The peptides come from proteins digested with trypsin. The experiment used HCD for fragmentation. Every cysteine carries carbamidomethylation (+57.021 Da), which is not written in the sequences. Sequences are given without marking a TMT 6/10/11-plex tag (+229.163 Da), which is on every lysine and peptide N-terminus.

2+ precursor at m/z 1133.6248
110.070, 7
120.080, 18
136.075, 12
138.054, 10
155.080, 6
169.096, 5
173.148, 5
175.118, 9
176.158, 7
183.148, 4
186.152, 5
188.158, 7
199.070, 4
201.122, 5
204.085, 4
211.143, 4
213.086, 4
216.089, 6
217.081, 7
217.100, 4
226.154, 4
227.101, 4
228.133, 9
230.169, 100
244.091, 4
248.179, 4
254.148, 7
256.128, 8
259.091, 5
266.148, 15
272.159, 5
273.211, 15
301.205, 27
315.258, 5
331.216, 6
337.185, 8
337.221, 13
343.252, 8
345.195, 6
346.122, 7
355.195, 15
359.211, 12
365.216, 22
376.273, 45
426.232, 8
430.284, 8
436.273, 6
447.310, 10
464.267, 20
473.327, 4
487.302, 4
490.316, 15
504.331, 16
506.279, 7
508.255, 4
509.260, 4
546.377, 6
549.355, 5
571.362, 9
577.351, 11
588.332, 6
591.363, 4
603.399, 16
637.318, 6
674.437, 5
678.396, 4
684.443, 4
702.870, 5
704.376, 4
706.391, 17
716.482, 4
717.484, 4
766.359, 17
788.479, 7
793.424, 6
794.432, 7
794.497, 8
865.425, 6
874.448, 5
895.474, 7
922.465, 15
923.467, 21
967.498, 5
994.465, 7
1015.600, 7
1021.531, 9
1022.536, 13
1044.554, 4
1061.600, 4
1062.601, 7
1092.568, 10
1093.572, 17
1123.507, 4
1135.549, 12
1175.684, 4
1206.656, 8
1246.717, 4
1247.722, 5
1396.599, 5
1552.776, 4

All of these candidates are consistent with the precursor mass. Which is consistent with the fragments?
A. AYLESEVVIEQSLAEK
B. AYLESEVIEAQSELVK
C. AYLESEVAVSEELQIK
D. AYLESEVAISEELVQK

Answer D: AYLESEVAISEELVQK.

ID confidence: very strong
Annotated peaks:
136.075	imm(Y)
230.169	intact tag
254.148	AIS-H2O internal
272.159	AIS internal
273.211	a1+
301.205	b1+
346.122	ESE internal
376.273	y1+
436.273	a2+
464.267	b2+
487.302	y2-NH3+
504.331	y2+
549.355	a3+
577.351	b3+
603.399	y3+
678.396	a4+
706.391	b4+
716.482	y4+
793.424	b5+
922.465	b6+
1021.531	b7+
1061.600	y7+
1092.568	b8+